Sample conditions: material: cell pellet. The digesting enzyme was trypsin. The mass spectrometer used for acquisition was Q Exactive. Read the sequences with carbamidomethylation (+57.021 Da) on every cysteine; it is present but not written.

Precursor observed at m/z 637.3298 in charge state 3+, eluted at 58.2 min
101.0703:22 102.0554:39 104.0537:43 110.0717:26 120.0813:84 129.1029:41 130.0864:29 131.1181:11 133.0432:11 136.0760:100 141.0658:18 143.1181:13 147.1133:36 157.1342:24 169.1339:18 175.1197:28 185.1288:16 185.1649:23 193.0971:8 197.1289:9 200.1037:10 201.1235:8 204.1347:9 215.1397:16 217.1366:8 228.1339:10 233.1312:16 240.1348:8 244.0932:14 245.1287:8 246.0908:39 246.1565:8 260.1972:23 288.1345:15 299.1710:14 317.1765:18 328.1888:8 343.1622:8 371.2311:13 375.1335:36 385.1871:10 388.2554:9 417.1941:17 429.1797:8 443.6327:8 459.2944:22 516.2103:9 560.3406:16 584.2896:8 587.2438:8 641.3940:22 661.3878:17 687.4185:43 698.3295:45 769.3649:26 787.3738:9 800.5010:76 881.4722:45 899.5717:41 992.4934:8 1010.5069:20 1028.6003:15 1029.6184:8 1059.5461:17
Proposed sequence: LCGGGLGTALEGYTTAQLK
Assignment confidence: 99%
Alternatives: n/a
Modifications: only the fixed ones
Elemental formula: C82H136N22O28S
Calculated monoisotopic mass: 1908.9615 Da
Share of listed intensity explained: 38%
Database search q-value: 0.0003
Protein match: ADP-ribosylglycohydrolase (HMPREF9195_01188, A0AA87NMG5)
Protein positions: 159-177
Order not fixed by the main ion series: L1-A9, G12-Y13
Peak identities: 101.0703 = imm Q | 102.0554 = imm E | 129.1029 = y1-H2O+ | 130.0864 = y1-NH3+ | 133.0432 = imm C(cam) | 136.0760 = imm Y | 147.1133 = y1+ | 228.1339 = internal GGL | 260.1972 = y2+ | 371.2311 = y3-NH3+ | 388.2554 = y3+ | 459.2944 = y4+ | 560.3406 = y5+ | 661.3878 = y6+ | 698.3295 = b8-H2O+ | 769.3649 = b9-H2O+ | 787.3738 = b9+ | 881.4722 = y8+ | 1010.5069 = y9+
Likely interfering peptide: MNEVINAILTR (2+), giving 175.1197 = y1+ | 246.0908 = b2+ | 375.1335 = b3+ | 687.4185 = y6+ | 800.5010 = y7+ | 899.5717 = y8+